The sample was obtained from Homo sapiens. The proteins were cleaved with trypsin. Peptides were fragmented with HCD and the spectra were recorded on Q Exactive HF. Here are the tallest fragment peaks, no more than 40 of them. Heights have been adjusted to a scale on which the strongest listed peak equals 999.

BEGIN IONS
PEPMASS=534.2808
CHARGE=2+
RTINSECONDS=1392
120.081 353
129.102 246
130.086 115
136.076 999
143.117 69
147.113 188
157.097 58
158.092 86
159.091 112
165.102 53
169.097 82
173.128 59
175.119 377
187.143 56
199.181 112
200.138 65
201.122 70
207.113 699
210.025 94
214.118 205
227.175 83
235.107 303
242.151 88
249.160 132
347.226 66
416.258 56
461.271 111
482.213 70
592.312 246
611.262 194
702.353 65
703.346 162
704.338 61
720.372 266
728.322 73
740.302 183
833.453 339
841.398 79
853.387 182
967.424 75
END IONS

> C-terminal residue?
It is lysine (K).

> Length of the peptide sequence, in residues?
9 residues.

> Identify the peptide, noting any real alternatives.
AYLQMNSLK
ID confidence: 0.99

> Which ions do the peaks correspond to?
136.076 (Imm-Y), 207.113 (a2), 833.453 (y7), 235.107 (b2), 720.372 (y6), 129.102 (y1-H2O), 592.312 (y5), 147.113 (y1), 703.346 (y6-NH3), 130.086 (y1-NH3), 461.271 (y4), 242.151 (int LQ), 201.122 (int SL), 347.226 (y3), 702.353 (y6-H2O), 173.128 (int SL-CO)

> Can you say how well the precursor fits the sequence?
Calculated m/z: 534.2813; error: -1.0 ppm.

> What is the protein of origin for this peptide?
Immunoglobulin heavy variable 3-49 (IGHV3-49, A0A0A0MS15), residues 100 to 108; number of other genes with the same peptide: 1.

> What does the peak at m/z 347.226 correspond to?
m/z: 347.226 | Ion: y3 | Description: the last 3 residues (SLK), charge 1+